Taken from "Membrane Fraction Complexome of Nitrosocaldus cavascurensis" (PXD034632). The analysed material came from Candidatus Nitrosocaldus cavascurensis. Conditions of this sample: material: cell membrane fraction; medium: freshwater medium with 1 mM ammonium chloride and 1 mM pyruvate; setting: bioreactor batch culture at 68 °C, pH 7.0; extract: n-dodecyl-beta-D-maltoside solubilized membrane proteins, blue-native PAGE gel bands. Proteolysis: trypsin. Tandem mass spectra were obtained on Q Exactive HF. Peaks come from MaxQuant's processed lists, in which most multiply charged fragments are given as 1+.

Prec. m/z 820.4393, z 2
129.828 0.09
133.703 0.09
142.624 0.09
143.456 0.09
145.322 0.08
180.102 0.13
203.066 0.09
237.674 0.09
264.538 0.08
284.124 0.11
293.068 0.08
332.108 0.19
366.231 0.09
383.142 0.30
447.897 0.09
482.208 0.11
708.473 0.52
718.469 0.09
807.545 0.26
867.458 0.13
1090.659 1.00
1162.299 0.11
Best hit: SDEFAPADVPPLLIR
Probability correct: 90%
Also possible: none
Chemical formula: C75H118N18O23
Theoretical neutral mass: 1638.8617 Da
Error: +1.4 ppm
Explained intensity: 56%
Residues the ladder does not order: S1-D2, F4-A5, P6-D8, P10-R15
Labelled peaks: y10 (1090.66); y6 (708.47); y7 (807.55); b3 (332.11); int(PAD) (284.12); b2 (203.07)